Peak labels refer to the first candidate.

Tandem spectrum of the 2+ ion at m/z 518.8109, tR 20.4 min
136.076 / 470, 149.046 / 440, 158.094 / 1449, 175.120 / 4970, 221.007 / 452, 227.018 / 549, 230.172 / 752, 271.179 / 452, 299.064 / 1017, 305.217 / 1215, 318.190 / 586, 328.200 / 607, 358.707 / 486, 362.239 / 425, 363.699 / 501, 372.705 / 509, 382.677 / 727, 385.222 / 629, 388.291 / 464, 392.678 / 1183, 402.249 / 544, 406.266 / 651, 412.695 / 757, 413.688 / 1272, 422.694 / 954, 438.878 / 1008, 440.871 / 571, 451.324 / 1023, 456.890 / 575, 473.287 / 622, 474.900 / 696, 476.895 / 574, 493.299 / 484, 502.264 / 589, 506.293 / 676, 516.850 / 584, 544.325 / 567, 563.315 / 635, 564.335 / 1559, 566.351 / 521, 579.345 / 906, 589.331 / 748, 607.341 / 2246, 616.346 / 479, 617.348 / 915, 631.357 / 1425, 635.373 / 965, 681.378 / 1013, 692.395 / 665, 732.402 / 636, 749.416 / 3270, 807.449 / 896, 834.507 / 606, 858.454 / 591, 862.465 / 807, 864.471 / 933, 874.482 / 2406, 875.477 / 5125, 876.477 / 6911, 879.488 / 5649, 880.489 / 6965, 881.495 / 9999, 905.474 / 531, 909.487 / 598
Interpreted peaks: y1 +R (175.120), y4 +GGL (402.249), y5 +A (473.287), y6 +A (544.325), y7 +S (631.357), b1 +[TMTpro]-T (406.266), b2 +S (493.299), b3 +A (564.335), b4 +A (635.373), b5 +G (692.395), b6 +G (749.416), y1-NH3 (158.094), y2-NH3 (271.179), y3-NH3 (328.200), y4-NH3 (385.222), tag ion (305.217)
What it could be: {"[TMTpro]-TSAAGGLR": "very strong"}
Modified residues: a TMTpro tag on the N-terminus
Theoretical neutral mass: 1035.5997 Da
Precursor mass error: +7.2 ppm
Explained intensity: 23%
Bonds covered: 7 of 7
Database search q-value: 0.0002
Organism: Mus musculus

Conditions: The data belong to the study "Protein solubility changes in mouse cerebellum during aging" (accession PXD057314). The sample comes from Mus musculus. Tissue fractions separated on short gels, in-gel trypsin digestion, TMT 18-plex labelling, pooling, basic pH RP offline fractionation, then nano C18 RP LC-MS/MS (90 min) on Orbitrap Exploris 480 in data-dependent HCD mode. Conditions of this sample: run type: fraction series; material: cerebellum; fraction: 54. Proteins were cut into peptides with trypsin. MS2 spectra: HCD, acquired on Orbitrap Exploris 480.